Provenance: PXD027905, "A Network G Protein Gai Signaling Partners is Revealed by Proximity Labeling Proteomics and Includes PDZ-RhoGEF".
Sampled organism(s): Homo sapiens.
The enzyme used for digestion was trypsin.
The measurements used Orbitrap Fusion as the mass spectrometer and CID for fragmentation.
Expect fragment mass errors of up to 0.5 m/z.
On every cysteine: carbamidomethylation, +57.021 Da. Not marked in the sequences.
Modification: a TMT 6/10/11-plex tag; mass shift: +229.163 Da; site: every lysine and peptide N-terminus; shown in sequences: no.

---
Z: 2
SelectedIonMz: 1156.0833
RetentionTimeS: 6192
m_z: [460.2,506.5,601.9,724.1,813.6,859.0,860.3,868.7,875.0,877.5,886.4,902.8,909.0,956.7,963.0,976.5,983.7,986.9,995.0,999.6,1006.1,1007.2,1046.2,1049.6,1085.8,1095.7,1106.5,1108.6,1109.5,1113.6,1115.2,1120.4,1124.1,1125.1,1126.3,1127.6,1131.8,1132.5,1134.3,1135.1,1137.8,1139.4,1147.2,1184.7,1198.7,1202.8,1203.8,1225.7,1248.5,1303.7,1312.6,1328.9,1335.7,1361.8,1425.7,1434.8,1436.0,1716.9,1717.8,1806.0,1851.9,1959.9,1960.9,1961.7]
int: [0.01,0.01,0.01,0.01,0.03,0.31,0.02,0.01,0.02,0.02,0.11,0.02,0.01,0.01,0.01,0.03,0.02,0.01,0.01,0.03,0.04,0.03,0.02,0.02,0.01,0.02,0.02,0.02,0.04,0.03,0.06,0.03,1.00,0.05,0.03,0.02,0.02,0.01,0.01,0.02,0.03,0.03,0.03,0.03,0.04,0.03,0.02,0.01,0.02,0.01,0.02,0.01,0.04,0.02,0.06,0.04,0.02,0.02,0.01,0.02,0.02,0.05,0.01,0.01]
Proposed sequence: M(ox)EGGGAEVHAQLPSLEGDLR
Certainty: fairly confident
Next best: nothing close
Molecular formula: C94[13C]4H160N27[15N]O34S
Precursor error: +1.9 ppm
Cleavages seen: 8 of 19
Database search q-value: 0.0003
Protein: Neuroblast differentiation-associated protein AHNAK (AHNAK, Q09666)
Species: Homo sapiens
Residues the ladder does not order: M1-E2, G3-E7, P13-E16, G17-R20
Identified fragments: 886.4 is y8+, 999.6 is y9+, 1127.6 is y10+, 1198.7 is y11+, 1335.7 is y12+, 1434.8 is y13+, 1806.0 is y18+, 976.5 is b8+, 1113.6 is b9+, 1184.7 is b10+, 1312.6 is b11+, 1425.7 is b12+, 1851.9 is b16+, 1109.5 is y10-H2O+, 1147.2 is prec-H2O++